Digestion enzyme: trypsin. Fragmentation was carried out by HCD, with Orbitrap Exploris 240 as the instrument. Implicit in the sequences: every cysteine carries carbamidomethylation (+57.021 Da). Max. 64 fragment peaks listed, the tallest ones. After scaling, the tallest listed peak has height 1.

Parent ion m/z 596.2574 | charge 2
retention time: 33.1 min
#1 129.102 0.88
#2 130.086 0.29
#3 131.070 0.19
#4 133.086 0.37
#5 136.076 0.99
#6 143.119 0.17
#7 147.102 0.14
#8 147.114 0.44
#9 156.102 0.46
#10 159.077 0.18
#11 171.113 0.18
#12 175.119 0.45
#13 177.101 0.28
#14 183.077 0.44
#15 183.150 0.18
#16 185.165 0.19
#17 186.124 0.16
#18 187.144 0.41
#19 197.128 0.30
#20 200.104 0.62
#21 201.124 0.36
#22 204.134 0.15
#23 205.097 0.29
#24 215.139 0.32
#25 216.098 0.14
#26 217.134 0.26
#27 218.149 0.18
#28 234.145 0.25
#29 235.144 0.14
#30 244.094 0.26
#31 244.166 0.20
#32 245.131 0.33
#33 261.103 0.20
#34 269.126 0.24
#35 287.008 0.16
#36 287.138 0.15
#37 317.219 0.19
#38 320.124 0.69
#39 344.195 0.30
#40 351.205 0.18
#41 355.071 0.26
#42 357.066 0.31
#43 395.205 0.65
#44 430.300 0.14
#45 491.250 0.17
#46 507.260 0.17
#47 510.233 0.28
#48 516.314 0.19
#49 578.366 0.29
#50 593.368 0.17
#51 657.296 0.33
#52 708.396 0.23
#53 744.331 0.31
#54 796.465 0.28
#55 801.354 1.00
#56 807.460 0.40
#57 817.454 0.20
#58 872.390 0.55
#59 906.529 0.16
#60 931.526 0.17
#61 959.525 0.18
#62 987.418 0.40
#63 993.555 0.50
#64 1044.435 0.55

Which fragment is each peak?
- 175.119: y1
- 395.205: y3
- 510.233: y4
- 657.296: y5
- 744.331: y6
- 801.354: y7
- 872.390: y8
- 987.418: y9
- 1044.435: y10
- 205.097: b2
- 320.124: b3
- 177.101: a2
- 216.098: internal AGS
- 244.094: internal GDA
- 136.076: immonium Y

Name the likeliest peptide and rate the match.
FGDAGSFDYGR, 0.99
Probably mixed in: AQSVVDYLVAK, charge 2, m/z 596.83; its peaks: y1 147.114, b2 200.104, y2 218.149, y3 317.219, y4 430.300, y5 593.368, y6 708.396, y7 807.460, y8 906.529